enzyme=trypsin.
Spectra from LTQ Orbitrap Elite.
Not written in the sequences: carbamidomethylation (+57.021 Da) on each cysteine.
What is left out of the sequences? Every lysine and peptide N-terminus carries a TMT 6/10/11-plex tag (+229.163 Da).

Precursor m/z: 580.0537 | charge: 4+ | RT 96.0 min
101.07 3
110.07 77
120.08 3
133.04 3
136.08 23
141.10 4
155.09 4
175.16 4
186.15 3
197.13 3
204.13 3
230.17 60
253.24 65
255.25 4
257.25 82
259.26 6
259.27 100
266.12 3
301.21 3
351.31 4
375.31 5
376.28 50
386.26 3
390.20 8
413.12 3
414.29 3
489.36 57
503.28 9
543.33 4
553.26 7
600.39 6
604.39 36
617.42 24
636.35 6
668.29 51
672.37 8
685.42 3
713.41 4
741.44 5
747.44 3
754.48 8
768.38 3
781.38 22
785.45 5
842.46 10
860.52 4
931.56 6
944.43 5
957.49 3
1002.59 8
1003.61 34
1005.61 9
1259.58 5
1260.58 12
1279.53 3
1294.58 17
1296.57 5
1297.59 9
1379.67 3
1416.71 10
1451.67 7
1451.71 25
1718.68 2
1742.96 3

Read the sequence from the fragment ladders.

Given a precursor m/z of 580.0537 and a charge of 4+, the neutral mass equals 2316.186 Da.

Reading from the C-terminal end, the y series starts at water plus a proton (19.018):
y1 376.28: +357.26 = K(+229.16)
y2 489.36: +113.08 = L/I
y3 604.39: +115.03 = D
y4 741.44: +137.05 = H
Interval from the last y ion to the full peptide (MH+): 1575.75 = residues left unassigned

b series (read from the N-terminus; start 1.007, a proton):
b1 390.20: +389.19 = C(+57.02) with the terminal +229.16
b2 553.26: +163.06 = Y
b3 668.29: +115.03 = D
b4 781.38: +113.09 = L/I
b? 1416.71: +635.33 = residues left unassigned

b 1416.71 plus y 741.44 differs from the neutral mass plus two protons by 160.05 = C(+57.02)

Combined: CYDL[gap 635.33]CHDLK. These steps give only the mass of each gap. Each L may be isoleucine.

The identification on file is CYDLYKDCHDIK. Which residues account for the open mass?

635.33 Da is YK[TMT6plex]D, whose residues add up to 635.348.
Its calculated mass is 2316.185 Da, and the precursor gives 2316.186.

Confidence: secure
Identified fragments: 110.07 [imm(H)] | 133.04 [imm(C(cam))] | 136.08 [imm(Y)] | 230.17 [cleaved tag] | 376.28 [y(1)] | 390.20 [b(1)] | 413.12 [int. DCH] | 489.36 [y(2)] | 553.26 [b(2)] | 604.39 [y(3)] | 636.35 [int. YKD] | 668.29 [b(3)] | 741.44 [y(4)] | 781.38 [b(4)] | 1416.71 [b(7)]